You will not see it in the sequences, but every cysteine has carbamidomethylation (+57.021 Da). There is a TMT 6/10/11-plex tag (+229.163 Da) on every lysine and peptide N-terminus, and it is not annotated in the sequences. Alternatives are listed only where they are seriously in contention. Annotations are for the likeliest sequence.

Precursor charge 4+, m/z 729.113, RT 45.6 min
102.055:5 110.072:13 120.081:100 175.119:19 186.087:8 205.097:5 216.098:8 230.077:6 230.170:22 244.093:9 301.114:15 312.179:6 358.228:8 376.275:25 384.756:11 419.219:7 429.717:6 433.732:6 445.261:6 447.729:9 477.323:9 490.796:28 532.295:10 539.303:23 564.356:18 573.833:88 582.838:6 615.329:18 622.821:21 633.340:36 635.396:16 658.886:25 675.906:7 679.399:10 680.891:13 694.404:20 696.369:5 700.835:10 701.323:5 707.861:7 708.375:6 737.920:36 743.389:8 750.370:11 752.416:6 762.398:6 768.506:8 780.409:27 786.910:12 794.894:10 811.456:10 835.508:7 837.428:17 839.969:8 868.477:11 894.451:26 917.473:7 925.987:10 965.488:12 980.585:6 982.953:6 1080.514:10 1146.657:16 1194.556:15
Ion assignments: y1 175.119, y2 312.179, y4 768.506, y4 2+ 384.756, y6 980.585, y6 2+ 490.796, y8 2+ 622.821, y11 2+ 743.389, y12 2+ 786.910, y15 2+ 917.473, b1 358.228, b2 445.261, b3 532.295, b4 633.340, b5 780.409, b6 837.428, b7 894.451, b8 965.488, b9 1080.514, b11 1194.556, y8-H3PO4 1146.657, y8-H3PO4 2+ 573.833, y10-H3PO4 2+ 658.886, y11-H3PO4 2+ 694.404, y12-H3PO4 2+ 737.920, y13-H3PO4 2+ 811.456, y14-H3PO4 2+ 839.969, y15-H3PO4 2+ 868.477, y16-H3PO4 2+ 925.987, b4-H2O 615.329, b5-H2O 762.398, a5 752.416, internal-GGA 186.087, internal-FG 205.097, internal-SAG 216.098, internal-DGG 230.077, internal-GAD 244.093, internal-GGAD 301.114, imm(H) 110.072, imm(F) 120.081, tag ion 230.170
What it could be:
1. QSSTFGGADGGFSAGIPS[Phospho]PDKVHR (99%)
Modified residues: phosphorylation on S18
Molecular formula: C118[13C]8H196N33[15N]2O42P
Share of listed intensity explained: 76%
Protein match: UV radiation resistance-associated protein (Uvrag, Q8K245)
Position in protein: 480-503
Protein's organism: Mus musculus
Precursor neutral mass: 2912.423 Da
Order taken from the database: A14-I16, P17-S18, P19-D20, K21-V22

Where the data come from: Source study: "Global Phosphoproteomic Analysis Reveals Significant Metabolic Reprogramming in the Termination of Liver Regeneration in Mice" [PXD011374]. Species sampled: Mus musculus. Sample conditions: material: liver; extract: phosphopeptides (IMAC enrichment). The protease here was trypsin. Instrument: Q Exactive Plus (fragmentation by HCD).